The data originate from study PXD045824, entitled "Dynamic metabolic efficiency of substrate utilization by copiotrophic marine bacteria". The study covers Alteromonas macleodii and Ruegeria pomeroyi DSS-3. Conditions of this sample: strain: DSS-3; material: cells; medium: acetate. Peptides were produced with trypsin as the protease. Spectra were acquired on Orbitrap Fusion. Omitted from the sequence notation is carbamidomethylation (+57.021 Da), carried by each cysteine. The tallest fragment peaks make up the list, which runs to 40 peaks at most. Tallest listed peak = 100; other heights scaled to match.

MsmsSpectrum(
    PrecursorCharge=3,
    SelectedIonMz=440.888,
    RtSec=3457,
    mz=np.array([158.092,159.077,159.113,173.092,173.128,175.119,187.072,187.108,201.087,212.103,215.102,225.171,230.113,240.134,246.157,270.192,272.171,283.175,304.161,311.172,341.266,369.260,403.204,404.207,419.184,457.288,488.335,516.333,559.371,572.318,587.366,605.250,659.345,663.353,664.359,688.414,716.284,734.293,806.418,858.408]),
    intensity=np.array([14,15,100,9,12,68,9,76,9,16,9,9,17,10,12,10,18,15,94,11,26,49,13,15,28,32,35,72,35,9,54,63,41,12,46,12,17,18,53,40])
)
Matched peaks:
- y1, 175.12
- y2, 304.16
- y3, 419.18
- y5, 605.25
- y6, 734.29
- b2, 270.19
- b3, 369.26
- b4, 516.33
- b5, 587.37
- y1-NH3, 158.09
- y6-H2O, 716.28
- a3, 341.27
- a4, 488.34
- a5, 559.37
- int. EG-CO, 159.08
- int. AE-CO, 173.09
- int. EG, 187.07
- int. AE, 201.09
Match: RLVFAEGEDER
Chance of being right: 0.99
Other candidates: none in contention
PTMs: none
Elemental formula: C56H89N17O20
Matched intensity: 52%
Source protein: Malate dehydrogenase (SPO2932, Q5LPB6)
Taxon: Ruegeria pomeroyi
Precursor neutral mass: 1319.642 Da